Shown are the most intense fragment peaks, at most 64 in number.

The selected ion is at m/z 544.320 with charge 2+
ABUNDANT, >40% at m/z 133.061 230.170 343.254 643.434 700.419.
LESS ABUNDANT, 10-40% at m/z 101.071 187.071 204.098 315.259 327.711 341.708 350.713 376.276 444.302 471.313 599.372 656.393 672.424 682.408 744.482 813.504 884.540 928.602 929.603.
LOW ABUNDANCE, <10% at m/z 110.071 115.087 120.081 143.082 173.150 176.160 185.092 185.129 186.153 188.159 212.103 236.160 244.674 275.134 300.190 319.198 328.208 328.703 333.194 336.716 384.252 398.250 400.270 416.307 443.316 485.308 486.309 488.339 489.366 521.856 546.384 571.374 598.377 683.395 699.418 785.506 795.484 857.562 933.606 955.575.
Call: [TMT6plex]-IQQTIAAN
How sure: 99%
PTMs: a TMT 6/10/11-plex tag on the N-terminus; Calculated monoisotopic mass: 1086.6236 Da; Intensity explained: 60%; Precursor neutral mass: 1086.625 Da; Cleavage: one end was not made by the enzyme
Annotation: 133.06: y1 +N; 204.10: y2 +A; 275.13: y3 +A; 343.25: b1 +[TMT6plex]-I; 471.31: b2 +Q; 599.37: b3 +Q; 700.42: b4 +T; 813.50: b5 +I; 884.54: b6 +A; 955.58: b7 +A; 187.07: y2-NH3; 682.41: b4-H2O; 683.40: b4-NH3; 315.26: a1; 443.32: a2; 571.37: a3; 672.42: a4; 785.51: a5; 115.09: internal AA-CO; 143.08: internal AA; 185.13: internal IA; 101.07: imm Q; 230.17: intact tag

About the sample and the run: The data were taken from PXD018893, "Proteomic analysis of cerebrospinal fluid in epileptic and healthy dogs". The specimen is from Canis lupus familiaris. The sample: material: cerebrospinal fluid. Proteins were subjected to digestion with trypsin. The instrument used was Q Exactive Plus.